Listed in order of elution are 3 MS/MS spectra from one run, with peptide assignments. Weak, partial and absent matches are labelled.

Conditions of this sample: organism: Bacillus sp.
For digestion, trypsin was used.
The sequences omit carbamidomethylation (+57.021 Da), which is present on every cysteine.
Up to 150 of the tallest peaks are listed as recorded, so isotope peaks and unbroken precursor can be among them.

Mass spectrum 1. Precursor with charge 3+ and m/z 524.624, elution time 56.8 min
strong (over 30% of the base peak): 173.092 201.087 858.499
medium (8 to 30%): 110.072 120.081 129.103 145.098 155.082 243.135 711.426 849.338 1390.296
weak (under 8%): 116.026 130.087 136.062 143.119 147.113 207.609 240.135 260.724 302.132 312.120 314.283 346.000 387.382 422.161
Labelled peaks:
mz,ion
147.113,y(1)
711.426,y(6)
858.499,y(7)
201.087,b(2)
302.132,b(3)
129.103,y(1)-H2O
130.087,y(1)-NH3
173.092,a(2)
243.135,int(LE)
110.072,Imm-H
120.081,Imm-F
Possible identities:
1. AETALEVFASRIHK (confidence 0.90)
Modified residues: none

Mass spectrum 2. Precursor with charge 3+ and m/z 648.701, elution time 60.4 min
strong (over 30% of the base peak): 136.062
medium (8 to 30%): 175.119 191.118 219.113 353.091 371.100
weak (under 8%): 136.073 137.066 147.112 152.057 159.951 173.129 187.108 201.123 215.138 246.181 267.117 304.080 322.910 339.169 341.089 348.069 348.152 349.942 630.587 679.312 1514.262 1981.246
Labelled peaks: no ion series assigned
Possible identities: unidentified

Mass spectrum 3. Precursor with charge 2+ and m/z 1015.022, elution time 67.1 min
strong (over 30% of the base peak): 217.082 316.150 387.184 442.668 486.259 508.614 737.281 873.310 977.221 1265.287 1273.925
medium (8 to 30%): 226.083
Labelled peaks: no ion series assigned
Possible identities: no reliable match